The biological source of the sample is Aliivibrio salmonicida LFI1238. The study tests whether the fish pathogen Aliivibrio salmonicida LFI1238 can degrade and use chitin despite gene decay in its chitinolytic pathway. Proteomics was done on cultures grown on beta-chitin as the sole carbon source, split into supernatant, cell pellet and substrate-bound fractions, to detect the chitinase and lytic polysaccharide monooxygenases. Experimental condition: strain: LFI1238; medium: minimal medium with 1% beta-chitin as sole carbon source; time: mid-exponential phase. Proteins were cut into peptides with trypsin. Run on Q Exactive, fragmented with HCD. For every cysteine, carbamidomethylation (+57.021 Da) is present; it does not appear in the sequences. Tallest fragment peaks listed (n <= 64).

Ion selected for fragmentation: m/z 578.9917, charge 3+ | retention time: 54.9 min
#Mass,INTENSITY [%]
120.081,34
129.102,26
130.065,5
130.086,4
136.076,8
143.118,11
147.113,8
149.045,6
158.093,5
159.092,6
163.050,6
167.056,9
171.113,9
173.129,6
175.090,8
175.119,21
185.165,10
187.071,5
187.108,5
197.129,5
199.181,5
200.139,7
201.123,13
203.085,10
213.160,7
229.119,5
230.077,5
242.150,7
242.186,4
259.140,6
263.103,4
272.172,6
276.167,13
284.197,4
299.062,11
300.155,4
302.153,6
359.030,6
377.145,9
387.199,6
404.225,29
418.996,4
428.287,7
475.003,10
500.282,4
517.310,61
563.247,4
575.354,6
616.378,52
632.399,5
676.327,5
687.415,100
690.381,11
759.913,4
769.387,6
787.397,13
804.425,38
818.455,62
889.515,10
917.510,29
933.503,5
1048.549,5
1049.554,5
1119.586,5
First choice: KLSVFDNIMAVLQTR
Confidence in the match: very high
Other candidates: n/a
Modifications: none | Protein match: Lipopolysaccharide export system ATP-binding protein LptB (VSAL_I0499, B6EMA3) | Position in protein: 92-106 | Species: Aliivibrio salmonicida | Neutral mass: 1733.953 Da
Annotated peaks:
* 687.42 = y6+
* 818.46 = y7+
* 517.31 = y4+
* 616.38 = y5+
* 804.43 = b7+
* 120.08 = F immonium
* 917.51 = b8+
* 404.23 = y3+
* 175.12 = y1+
* 276.17 = y2+
* 787.40 = b7-NH3+
* 201.12 = internal LS
* 690.38 = b6+
* 143.12 = internal AV-CO
* 185.17 = internal VL-CO
* 203.09 = internal MA
* 889.52 = a8+
* 377.15 = internal FDN
* 171.11 = internal AV
* 175.09 = internal MA-CO
* 428.29 = b4+
* 242.15 = internal LQ
* 213.16 = internal VL
* 173.13 = internal LS-CO
* 387.20 = y3-NH3+
* 259.14 = y2-NH3+
* 302.15 = internal MAV
* 575.35 = b5+
* 158.09 = y1-NH3+
* 1119.59 = b10+
* 230.08 = internal DN
* 1049.55 = b9+ M+1
* 187.11 = internal SV
* 1048.55 = b9+
* 242.19 = b2+
* 263.10 = internal FD
* 284.20 = internal AVL
* 500.28 = y4-NH3+